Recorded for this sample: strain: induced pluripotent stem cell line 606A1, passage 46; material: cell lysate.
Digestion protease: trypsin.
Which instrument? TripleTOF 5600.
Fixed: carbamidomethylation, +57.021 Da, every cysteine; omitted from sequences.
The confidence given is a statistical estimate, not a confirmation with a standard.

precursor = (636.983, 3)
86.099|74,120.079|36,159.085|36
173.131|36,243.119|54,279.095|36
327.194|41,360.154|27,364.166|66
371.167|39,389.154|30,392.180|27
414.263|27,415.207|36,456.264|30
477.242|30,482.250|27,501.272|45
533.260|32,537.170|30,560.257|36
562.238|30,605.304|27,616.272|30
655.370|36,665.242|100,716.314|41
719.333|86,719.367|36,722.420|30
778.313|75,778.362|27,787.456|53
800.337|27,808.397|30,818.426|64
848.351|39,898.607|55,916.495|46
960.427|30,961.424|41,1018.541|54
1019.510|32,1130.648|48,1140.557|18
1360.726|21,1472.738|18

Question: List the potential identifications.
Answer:
  YDEEQIISLVNQICGK (99%)

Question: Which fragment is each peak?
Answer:
- 364.166: y_3 +CGK
- 477.242: y_4 +I
- 605.304: y_5 +Q
- 818.426: y_7 +VN
- 1018.541: y_9 +SL
- 501.272: y_13³⁺
- 279.095: b_2 +YD
- 665.242: b_5 +EEQ
- 778.313: b_6 +I
- 960.427: b_8-H2O
- 961.424: b_8-NH3